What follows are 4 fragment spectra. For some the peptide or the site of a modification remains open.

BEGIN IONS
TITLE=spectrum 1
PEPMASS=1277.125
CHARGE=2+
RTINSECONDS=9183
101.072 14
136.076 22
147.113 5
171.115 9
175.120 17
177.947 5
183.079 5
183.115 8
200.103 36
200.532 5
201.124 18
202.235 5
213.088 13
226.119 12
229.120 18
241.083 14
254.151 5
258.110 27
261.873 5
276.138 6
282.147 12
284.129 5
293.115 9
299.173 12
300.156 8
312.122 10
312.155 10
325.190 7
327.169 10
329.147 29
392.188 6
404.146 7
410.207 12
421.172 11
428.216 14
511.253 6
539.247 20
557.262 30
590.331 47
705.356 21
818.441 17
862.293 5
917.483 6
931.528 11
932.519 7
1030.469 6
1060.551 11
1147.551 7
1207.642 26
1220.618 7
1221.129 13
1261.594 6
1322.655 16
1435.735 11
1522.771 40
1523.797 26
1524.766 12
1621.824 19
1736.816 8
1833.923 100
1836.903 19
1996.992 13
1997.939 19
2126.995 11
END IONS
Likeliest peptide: EVAQEYPDVSLDFELLDNTSLR
P(correct): 99%
Matched peaks: 175.120 is y1 +R | 590.331 is y5 | 705.356 is y6 +D | 818.441 is y7 +L | 931.528 is y8 +L | 1060.551 is y9 +E | 1207.642 is y10 +F | 1322.655 is y11 +D | 1435.735 is y12 +L | 1522.771 is y13 +S | 1621.824 is y14 +V | 1833.923 is y16 +PD | 917.483 is y16++ | 1996.992 is y17 +Y | 229.120 is b2 +EV | 300.156 is b3 +A | 428.216 is b4 +Q | 557.262 is b5 +E | 282.147 is b3-H2O | 410.207 is b4-H2O | 539.247 is b5-H2O | 201.124 is a2 | 171.115 is int(VA) | 200.103 is int(AQ) | 213.088 is int(PD) | 258.110 is int(QE) | 293.115 is int(EY) | 299.173 is int(VAQ) | 312.155 is int(PDV) | 329.147 is int(AQE) | 421.172 is int(QEY) | 101.072 is Imm-Q | 136.076 is Imm-Y

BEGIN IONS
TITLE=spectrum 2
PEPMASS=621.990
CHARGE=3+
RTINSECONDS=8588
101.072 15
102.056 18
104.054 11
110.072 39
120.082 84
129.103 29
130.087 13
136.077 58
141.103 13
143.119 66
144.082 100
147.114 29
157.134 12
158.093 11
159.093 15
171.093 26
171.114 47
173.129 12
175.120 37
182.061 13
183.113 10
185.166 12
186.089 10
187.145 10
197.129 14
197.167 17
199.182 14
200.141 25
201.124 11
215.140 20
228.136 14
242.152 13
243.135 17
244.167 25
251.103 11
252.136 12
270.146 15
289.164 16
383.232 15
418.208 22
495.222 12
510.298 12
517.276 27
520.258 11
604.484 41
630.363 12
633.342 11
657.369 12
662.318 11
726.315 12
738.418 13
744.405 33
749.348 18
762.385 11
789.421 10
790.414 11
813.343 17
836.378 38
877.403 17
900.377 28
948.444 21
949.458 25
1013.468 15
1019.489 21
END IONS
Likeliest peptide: GLANPTALLLSSC(cam)M(ox)MLR
P(correct): 65%
Not ruled out: GLANPTALLLSSC(cam)MM(ox)LR, 35%
The fragments leave the site open.
Matched peaks for the first candidate: 175.120 is y1 +R | 726.315 is y5 | 813.343 is y6 +S | 900.377 is y7 +S | 1013.468 is y8 +L | 171.114 is b2 +GL | 242.152 is b3 +A | 738.418 is b8 | 158.093 is y1-NH3 | 662.318 is y5-CH4SO | 749.348 is y6-CH4SO | 836.378 is y7-CH4SO | 143.119 is a2 | 104.054 is Imm-M

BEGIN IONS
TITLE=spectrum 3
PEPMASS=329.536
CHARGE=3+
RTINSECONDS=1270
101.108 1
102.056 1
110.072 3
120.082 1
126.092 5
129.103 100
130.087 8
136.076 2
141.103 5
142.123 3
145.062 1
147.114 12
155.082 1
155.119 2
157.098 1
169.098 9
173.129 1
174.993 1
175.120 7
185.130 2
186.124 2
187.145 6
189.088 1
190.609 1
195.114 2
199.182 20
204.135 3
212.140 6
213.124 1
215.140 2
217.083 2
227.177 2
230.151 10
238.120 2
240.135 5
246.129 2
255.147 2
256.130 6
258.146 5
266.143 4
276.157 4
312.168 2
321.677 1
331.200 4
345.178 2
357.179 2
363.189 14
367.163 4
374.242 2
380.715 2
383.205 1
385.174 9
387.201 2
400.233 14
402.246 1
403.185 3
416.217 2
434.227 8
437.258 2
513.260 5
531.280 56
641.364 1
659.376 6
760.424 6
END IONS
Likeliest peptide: LITKPASEK
P(correct): 99%
Matched peaks: 147.114 is y1 +K | 276.157 is y2 +E | 363.189 is y3 +S | 434.227 is y4 +A | 531.280 is y5 +P | 266.143 is y5++ | 659.376 is y6 +K | 760.424 is y7 +T | 380.715 is y7++ | 437.258 is y8++ +I | 227.177 is b2 +LI | 129.103 is y1-H2O | 130.087 is y1-NH3 | 258.146 is y2-H2O | 345.178 is y3-H2O | 416.217 is y4-H2O | 641.364 is y6-H2O | 321.677 is y6-NH3++ | 199.182 is a2 | 238.120 is int(PAS-H2O) | 256.130 is int(PAS) | 385.174 is int(PASE) | 101.108 is Imm-K | 102.056 is Imm-E

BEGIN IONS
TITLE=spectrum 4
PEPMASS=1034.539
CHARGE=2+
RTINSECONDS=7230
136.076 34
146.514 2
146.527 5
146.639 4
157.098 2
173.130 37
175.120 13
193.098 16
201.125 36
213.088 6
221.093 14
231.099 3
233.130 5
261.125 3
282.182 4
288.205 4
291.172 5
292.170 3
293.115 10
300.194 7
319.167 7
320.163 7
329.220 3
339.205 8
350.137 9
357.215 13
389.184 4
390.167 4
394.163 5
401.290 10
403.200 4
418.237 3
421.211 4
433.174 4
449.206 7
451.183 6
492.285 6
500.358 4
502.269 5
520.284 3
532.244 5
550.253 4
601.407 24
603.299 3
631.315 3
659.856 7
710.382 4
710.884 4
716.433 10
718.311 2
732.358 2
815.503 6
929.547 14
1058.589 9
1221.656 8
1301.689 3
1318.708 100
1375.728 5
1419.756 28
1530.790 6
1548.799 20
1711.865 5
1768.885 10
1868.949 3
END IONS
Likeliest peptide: SIVGYETPYENVDTVLIR
P(correct): 99%
Matched peaks: 175.120 is y1 +R | 288.205 is y2 +I | 401.290 is y3 +L | 500.358 is y4 +V | 601.407 is y5 +T | 716.433 is y6 +D | 815.503 is y7 +V | 929.547 is y8 +N | 1058.589 is y9 +E | 1221.656 is y10 +Y | 1318.708 is y11 +P | 659.856 is y11++ | 1419.756 is y12 +T | 710.382 is y12++ | 1548.799 is y13 +E | 1711.865 is y14 +Y | 1768.885 is y15 +G | 201.125 is b2 +SI | 300.194 is b3 +V | 357.215 is b4 +G | 520.284 is b5 +Y | 1301.689 is y11-NH3 | 1530.790 is y13-H2O | 282.182 is b3-H2O | 339.205 is b4-H2O | 502.269 is b5-H2O | 631.315 is b6-H2O | 732.358 is b7-H2O | 173.130 is a2 | 329.220 is a4 | 492.285 is a5 | 157.098 is int(VG) | 193.098 is int(GY-CO) | 213.088 is int(ET-H2O) | 221.093 is int(GY) | 231.099 is int(ET) | 233.130 is int(PY-CO) | 261.125 is int(PY) | 293.115 is int(YE) | 320.163 is int(VGY) | 350.137 is int(GYE) | 390.167 is int(PYE) | 394.163 is int(YET) | 449.206 is int(VGYE) | 451.183 is int(GYET) | 718.311 is int(PYENVD) | 136.076 is Imm-Y | 710.884 is y12++ iso1

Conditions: Sample origin: Candida albicans. Experimental condition: material: isolated mitochondria; extract: FASP trypsin digest. The peptides result from digestion with trypsin. Instrument and fragmentation method: LTQ Orbitrap Elite, HCD.